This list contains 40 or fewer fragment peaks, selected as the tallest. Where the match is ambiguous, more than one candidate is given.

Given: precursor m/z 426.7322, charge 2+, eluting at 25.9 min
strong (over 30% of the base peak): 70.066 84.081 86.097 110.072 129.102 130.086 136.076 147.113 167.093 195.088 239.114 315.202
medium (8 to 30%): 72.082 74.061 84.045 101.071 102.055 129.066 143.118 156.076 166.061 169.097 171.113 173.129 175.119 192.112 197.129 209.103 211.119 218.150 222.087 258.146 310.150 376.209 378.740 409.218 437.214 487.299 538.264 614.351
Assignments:
y1	147.113
y2	218.150
y3	315.202
y6	614.351
y7 2+	376.209
b2	239.114
b3	310.150
b4	409.218
b5	538.264
y1-H2O	129.102
y1-NH3	130.086
a1	74.061
a2	211.119
internal AV-CO	143.118
internal PA	169.097
internal AV	171.113
internal HA	209.103
internal HAVE	437.214
imm P	70.066
imm V	72.082
imm E-H2O	84.045
imm K-NH3	84.081
imm E	102.055
imm H	110.072
Best hit: THAVEPAK - 99%
Error: -0.3 ppm
Residues whose order the peaks leave open: none

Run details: The sample was obtained from Glycine max. The sample: material: leaf; setting: growth chamber, vermiculite; time: 28 days after planting. Digestion: trypsin. The spectra were recorded on Q Exactive HF.